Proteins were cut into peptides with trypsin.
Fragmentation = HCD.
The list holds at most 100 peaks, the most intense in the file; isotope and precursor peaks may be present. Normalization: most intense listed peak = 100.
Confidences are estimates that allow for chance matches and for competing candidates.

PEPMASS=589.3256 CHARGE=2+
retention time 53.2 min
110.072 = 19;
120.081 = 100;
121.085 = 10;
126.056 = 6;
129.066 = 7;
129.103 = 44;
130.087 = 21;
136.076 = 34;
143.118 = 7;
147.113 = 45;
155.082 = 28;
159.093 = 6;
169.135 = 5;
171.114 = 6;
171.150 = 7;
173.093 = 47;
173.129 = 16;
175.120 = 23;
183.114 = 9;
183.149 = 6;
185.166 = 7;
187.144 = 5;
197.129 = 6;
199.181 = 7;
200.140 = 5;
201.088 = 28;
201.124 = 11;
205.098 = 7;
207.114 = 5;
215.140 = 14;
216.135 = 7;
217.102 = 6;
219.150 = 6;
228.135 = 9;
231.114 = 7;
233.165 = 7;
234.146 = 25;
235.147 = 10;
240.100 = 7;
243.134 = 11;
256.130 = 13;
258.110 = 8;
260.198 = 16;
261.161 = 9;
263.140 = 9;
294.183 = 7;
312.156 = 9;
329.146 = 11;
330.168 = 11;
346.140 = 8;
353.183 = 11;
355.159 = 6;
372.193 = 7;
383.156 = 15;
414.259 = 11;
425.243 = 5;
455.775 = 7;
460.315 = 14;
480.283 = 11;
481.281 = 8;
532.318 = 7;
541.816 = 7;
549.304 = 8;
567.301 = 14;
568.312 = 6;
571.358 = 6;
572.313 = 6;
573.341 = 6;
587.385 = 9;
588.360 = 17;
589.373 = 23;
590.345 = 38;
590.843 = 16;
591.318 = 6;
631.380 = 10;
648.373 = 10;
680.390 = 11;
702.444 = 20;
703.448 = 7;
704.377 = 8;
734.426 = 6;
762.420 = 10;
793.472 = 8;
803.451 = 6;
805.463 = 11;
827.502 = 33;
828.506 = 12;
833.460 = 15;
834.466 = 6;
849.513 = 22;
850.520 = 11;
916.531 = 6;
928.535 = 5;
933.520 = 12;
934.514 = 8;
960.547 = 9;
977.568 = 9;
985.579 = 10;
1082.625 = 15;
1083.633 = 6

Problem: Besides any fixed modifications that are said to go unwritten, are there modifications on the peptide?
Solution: Negative.

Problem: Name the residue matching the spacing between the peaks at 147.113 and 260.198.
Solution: Difference 113.085, in line with leucine or isoleucine (L/I) (residue mass 113.084).

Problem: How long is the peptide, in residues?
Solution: 10 residues in total.

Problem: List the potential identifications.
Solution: AEQFLESIIK
Estimated confidence: very strong

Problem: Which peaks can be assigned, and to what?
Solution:
  147.11 y1
  260.20 y2
  460.32 y4
  702.44 y6
  849.51 y7
  977.57 y8
  201.09 b2
  329.15 b3
  129.10 y1-H2O
  130.09 y1-NH3
  960.55 y8-NH3
  480.28 y8-H2O^2
  173.09 a2
  312.16 int LES-H2O
  330.17 int LES
  120.08 immonium F
  121.09 immonium F iso1
  703.45 y6 iso1
  850.52 y7 iso1

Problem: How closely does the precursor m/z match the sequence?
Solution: Theoretical m/z = 589.3268, thus error = -2.0 ppm.

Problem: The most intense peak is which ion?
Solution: The peak at m/z 120.081 comes from immonium F, that is, the immonium ion of phenylalanine.